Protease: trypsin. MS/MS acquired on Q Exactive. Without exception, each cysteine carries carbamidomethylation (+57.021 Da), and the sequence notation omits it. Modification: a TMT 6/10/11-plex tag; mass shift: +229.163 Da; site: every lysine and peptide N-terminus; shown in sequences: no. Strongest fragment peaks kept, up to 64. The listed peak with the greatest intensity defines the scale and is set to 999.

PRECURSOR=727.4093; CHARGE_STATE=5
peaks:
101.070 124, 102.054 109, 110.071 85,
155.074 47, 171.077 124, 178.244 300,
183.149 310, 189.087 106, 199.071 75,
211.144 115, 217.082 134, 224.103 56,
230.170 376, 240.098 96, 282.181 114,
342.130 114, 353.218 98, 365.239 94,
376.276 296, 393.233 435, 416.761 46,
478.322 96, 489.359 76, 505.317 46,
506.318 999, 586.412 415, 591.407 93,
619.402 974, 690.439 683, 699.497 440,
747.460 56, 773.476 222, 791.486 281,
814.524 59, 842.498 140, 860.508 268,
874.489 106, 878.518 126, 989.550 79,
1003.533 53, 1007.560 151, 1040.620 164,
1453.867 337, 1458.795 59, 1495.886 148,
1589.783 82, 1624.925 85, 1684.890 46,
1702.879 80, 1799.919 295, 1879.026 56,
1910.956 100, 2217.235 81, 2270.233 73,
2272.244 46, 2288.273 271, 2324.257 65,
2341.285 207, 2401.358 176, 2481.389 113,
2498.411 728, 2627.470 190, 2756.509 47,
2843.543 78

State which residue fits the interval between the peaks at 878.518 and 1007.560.
The peaks are 129.042 apart, matching glutamate (E) with residue mass 129.043.

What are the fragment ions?
- b2, 506.318
- b3, 619.402
- y19, 2498.411
- b4, 690.439
- y4, 699.497
- b1, 393.233
- y3, 586.412
- intact tag, 230.170
- internal PI-CO, 183.149
- y1, 376.276
- b5, 791.486
- y17, 2288.273
- b6-H2O, 860.508
- b5-H2O, 773.476
- y18, 2401.358
- y7, 1040.620
- b7, 1007.560
- y10, 1495.886
- internal SE, 217.082
- b6, 878.518
- immonium Q, 101.070
- internal TS-H2O, 171.077
- internal PI, 211.144
- internal PED, 342.130
- internal PIA, 282.181
- y19-NH3, 2481.389
- immonium E, 102.054
- internal TS, 189.087
- internal PIAA, 353.218
- a2, 478.322
- a1, 365.239
- a3, 591.407
- y11, 1624.925
- immonium H, 110.071
- y16, 2217.235
- b7-H2O, 989.550
- y2, 489.359
- internal SE-H2O, 199.071
- y5, 814.524
- y13-NH3, 1879.026

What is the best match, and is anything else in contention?
  YLIATSEQPIAALHRDEWLRPEDLPIK: 99%

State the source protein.
Serine--tRNA ligase, cytoplasmic (SARS1, P49591), residues 267 to 293.

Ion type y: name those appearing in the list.
y1, y2, y3, y4, y5, y7, y10, y11, y16, y17, y18 and y19.

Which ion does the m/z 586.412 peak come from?
The ion at m/z 586.412 is y3, corresponding to the last 3 residues (PIK), charge 1+.